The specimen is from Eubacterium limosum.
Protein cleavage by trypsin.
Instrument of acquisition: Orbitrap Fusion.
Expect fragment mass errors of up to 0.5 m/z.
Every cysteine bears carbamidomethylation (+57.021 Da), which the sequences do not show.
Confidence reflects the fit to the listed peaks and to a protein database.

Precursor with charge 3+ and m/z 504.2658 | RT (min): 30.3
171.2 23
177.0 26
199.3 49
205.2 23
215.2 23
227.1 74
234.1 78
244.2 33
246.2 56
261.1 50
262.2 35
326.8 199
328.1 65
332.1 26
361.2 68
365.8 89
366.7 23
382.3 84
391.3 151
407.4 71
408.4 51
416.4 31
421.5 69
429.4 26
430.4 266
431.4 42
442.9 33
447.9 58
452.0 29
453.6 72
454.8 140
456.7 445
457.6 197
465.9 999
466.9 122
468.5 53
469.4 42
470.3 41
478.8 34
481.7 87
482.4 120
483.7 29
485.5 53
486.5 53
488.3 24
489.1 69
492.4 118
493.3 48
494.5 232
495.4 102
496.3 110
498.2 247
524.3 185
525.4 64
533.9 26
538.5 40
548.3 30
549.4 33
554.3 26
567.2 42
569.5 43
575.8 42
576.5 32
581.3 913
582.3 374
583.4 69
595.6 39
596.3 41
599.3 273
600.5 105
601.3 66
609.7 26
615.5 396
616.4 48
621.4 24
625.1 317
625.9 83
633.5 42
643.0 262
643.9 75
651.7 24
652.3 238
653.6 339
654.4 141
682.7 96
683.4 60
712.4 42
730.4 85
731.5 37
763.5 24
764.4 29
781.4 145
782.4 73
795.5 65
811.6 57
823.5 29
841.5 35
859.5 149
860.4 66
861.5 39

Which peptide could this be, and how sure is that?
1) LLTTGLMEAGYDVK, 99%

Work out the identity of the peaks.
246.2: y2, 361.2: y3, 524.3: y4, 581.3: y5, 652.3: y6, 326.8: y6++, 781.4: y7, 391.3: y7++, 456.7: y8++, 643.0: y12++, 227.1: b2, 328.1: b3, 599.3: b6, 730.4: b7, 365.8: b7++, 859.5: b8, 430.4: b8++, 465.9: b9++, 494.5: b10++, 682.7: b13++, 382.3: y7-H2O++, 525.4: y4 M+1, 582.3: y5 M+1, 600.5: b6 M+1, 731.5: b7 M+1, 782.4: y7 M+1, 860.4: b8 M+1

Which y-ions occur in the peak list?
y2, y3, y4, y5, y6, y7, y8 and y12.

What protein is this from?
Indolepyruvate oxidoreductase subunit beta (B2M23_17050, A0AAC9W4G2), residues 22 to 35; number of other genes with the same peptide: 1.

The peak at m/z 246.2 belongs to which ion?
m/z 246.2: y2, the last 2 residues (VK), charge 1+.